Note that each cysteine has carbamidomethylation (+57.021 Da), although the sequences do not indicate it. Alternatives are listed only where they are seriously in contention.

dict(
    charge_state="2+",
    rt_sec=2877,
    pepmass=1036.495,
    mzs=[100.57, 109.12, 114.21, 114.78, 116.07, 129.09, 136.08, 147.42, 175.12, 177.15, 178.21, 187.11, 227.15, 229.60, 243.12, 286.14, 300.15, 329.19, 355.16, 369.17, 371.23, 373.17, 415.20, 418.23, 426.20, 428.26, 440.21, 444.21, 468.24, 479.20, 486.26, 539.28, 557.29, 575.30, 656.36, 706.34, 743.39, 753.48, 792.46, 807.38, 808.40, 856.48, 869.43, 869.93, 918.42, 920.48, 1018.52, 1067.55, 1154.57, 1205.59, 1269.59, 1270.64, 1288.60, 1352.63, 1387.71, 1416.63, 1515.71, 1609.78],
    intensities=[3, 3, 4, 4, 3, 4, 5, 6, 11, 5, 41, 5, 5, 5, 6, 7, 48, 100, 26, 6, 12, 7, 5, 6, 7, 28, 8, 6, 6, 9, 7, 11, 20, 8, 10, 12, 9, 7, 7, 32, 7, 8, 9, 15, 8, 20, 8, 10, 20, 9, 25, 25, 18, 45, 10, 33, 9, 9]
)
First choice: LADVSAVM[+15.9949]DSFLTMM[+15.9949]VPGR
Match confidence: 0.90
Alternative assignments: LADVSAVM[+15.9949]DSFLTM[+15.9949]MVPGR (0.05)
These differ only in where the modification sits.
Modifications: oxidation on M8 and oxidation on M15
Elemental formula: C88H146N22O29S3
Theoretical neutral mass: 2070.9788 Da
Backbone bonds with an ion: 14 of 18
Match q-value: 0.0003
Neutral mass: 2070.975 Da
Peak identities (best match):
175.12: y(1)
187.11: VS internal
286.14: ADV internal
300.15: b(3)
329.19: y(3)
373.17: ADVS internal
428.26: y(4)
468.24: b(5)-18
479.20: TMM[+15.9949]V internal
486.26: b(5)
539.28: b(6)-18
557.29: b(6)
575.30: y(5)
656.36: b(7)
706.34: y(6)
743.39: y(7)-64
807.38: y(7)
808.40: y(7) M+1
856.48: y(8)-64
918.42: b(9)
920.48: y(8)
1067.55: y(9)
1154.57: y(10)
1205.59: y(11)-64
1269.59: y(11)
1352.63: y(12)-64
1416.63: y(12)
1515.71: y(13)
1609.78: y(15)-64

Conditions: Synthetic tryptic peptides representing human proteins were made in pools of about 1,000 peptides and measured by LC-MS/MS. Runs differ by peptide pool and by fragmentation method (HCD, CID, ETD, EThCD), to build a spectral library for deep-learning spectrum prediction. Conditions of this sample: run type: standard; material: synthetic tryptic peptide pool. MS instrument: Orbitrap Fusion ETD | fragmentation: HCD. The sample consists of synthetic peptides.